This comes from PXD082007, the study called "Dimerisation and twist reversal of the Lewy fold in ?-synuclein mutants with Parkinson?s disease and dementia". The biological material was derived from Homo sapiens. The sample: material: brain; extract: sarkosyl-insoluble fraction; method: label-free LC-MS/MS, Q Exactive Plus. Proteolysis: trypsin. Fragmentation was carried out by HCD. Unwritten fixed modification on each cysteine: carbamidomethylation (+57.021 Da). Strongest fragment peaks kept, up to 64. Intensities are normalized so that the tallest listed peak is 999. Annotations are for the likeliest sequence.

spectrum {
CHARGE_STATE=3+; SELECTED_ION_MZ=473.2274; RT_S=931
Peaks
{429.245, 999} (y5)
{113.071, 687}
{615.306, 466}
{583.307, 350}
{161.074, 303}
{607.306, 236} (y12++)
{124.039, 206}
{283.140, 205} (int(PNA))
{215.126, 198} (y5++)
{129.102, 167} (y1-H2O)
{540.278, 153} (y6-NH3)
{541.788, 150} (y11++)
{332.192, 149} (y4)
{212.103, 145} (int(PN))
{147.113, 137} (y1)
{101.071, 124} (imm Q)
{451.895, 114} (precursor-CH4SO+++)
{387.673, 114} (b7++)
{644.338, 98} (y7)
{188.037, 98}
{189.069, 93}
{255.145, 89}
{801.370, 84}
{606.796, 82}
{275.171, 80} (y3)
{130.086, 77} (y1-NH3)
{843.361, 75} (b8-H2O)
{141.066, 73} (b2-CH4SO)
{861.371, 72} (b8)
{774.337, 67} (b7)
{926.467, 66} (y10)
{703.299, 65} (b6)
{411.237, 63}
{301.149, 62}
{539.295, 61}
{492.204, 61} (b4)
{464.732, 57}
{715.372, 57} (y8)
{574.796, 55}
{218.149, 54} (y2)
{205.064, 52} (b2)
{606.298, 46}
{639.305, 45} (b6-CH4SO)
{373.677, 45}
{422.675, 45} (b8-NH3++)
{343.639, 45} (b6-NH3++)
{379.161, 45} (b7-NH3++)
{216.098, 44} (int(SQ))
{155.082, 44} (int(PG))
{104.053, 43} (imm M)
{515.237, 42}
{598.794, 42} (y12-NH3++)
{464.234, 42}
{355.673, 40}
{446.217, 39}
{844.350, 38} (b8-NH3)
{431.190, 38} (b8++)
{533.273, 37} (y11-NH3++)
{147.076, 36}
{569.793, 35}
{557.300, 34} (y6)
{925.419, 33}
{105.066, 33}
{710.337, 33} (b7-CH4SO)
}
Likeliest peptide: GM[+15.9949]MRPNASQPGGAK [moderate]; or GMM[+15.9949]RPNASQPGGAK [very low]
Positional isomers that this scan does not fully resolve.
Taxon: Homo sapiens
Observed mass: 1416.660 Da